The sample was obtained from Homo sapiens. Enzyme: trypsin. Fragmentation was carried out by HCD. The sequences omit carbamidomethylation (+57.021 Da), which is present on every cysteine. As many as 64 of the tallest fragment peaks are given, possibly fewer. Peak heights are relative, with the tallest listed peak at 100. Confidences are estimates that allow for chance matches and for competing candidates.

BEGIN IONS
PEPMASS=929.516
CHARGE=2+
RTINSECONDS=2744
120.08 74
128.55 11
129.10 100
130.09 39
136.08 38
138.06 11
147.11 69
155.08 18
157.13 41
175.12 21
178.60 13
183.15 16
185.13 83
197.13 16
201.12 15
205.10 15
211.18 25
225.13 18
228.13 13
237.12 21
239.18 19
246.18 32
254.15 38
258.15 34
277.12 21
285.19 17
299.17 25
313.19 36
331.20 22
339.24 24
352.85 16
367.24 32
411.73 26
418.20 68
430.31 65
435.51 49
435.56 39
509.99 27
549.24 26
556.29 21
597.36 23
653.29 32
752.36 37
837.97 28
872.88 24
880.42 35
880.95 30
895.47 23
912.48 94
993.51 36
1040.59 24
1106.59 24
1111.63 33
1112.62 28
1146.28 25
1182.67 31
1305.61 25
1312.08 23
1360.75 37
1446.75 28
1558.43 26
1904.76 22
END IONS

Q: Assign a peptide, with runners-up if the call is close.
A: {"ALAGVTYAAKGYFDALVK": "99%"}

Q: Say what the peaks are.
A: immonium F (120.08); y1-H2O (129.10); y1-NH3 (130.09); immonium Y (136.08); y1 (147.11); a2 (157.13); b2 (185.13); y2 (246.18); internal-GVT (258.15); a4 (285.19); b4 (313.19); y4 (430.31); y8-NH3 (895.47); y8 (912.48); y9 (1040.59); y10 (1111.63); y11 (1182.67); y13 (1446.75)

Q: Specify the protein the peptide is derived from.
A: BAR/IMD domain-containing adapter protein 2 (BAIAP2, Q9UQB8), residues 41 to 58.

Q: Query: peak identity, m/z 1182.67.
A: The peak at m/z 1182.67 is the ion y11, which here means the last 11 residues (AAKGYFDALVK), charge 1+.

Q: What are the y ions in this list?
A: y1, y2, y4, y8, y9, y10, y11 and y13.